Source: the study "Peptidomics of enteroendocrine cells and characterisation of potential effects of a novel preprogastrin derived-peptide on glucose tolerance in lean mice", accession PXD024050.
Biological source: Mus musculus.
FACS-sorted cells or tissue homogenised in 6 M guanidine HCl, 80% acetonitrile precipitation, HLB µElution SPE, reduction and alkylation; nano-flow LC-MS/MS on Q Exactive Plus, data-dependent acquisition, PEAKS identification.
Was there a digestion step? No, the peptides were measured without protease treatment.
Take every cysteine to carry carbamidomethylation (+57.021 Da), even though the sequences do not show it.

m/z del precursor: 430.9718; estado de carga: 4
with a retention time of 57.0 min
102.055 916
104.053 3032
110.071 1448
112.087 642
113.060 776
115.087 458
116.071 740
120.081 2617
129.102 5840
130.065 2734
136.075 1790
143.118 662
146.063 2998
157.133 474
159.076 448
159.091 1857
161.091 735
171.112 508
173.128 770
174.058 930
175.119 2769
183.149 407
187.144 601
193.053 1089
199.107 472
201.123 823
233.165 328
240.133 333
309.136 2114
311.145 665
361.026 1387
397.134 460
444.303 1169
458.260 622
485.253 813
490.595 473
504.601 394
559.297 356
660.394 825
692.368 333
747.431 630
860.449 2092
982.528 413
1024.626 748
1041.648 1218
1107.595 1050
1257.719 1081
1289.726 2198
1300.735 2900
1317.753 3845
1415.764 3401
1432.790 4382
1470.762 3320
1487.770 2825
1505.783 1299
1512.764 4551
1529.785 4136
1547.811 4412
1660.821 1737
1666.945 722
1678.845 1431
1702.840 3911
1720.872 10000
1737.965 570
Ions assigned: 175.119 -> y1 +R, 444.303 -> y3 +LR, 1041.648 -> y7, 1317.753 -> y9 +FE, 1432.790 -> y10 +D, 1547.811 -> y11 +D, 174.058 -> b1 +(+42.01)-M, 1024.626 -> y7-NH3, 1300.735 -> y9-NH3, 1415.764 -> y10-NH3, 146.063 -> a1, 1720.872 -> p, 102.055 -> imm. E, 104.053 -> imm. M, 112.087 -> imm. R-NH3, 120.081 -> imm. F
Sequence: (+42.01)-MDDFERRRELRR
ID confidence: secure
Lower-ranked matches: none
Modifications: acetylation on the N-terminus
Monoisotopic mass: 1719.8587 Da
Precursor mass error: -0.4 ppm
Share of listed intensity explained: 42%
Bond coverage: 6 of 11
Species: Mus musculus